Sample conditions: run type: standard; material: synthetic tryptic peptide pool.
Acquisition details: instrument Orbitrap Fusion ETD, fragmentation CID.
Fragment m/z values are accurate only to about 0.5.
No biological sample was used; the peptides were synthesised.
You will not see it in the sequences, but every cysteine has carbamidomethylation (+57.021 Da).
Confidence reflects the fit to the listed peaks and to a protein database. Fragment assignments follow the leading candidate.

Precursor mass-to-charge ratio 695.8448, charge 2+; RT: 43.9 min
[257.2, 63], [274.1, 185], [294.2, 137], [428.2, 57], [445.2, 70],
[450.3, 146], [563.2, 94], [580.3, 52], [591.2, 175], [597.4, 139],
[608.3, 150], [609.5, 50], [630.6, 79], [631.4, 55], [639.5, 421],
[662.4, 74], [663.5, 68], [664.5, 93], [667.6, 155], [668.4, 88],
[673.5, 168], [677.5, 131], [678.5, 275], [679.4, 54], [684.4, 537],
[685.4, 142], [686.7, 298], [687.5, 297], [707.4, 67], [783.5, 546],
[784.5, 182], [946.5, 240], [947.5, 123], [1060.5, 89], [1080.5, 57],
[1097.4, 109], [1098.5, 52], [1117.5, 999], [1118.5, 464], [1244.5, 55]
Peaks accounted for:
b2-NH3	257.2
b2	274.1
y2	294.2
b4-NH3	428.2
b4	445.2
y4	450.3
b5-NH3	591.2
y5	597.4
b5	608.3
b5 13C	609.5
y11^2	639.5
y6	684.4
y6 13C	685.4
precursor-H2O^2	686.7
b6	707.4
y7	783.5
y7 13C	784.5
y8	946.5
y8 13C	947.5
y9	1060.5
b10-NH3	1080.5
b10	1097.4
b10 13C	1098.5
y10	1117.5
y10 13C	1118.5
b11	1244.5
Match: LCGNYVSFGVFK (prob. 0.99)
Mods: only the fixed ones
Elemental formula: C65H95N15O17S
Theoretical neutral mass: 1389.6751 Da
Mass error: -0.0 ppm
Measured neutral mass: 1389.675 Da
Residues the ladder does not order: G9-V10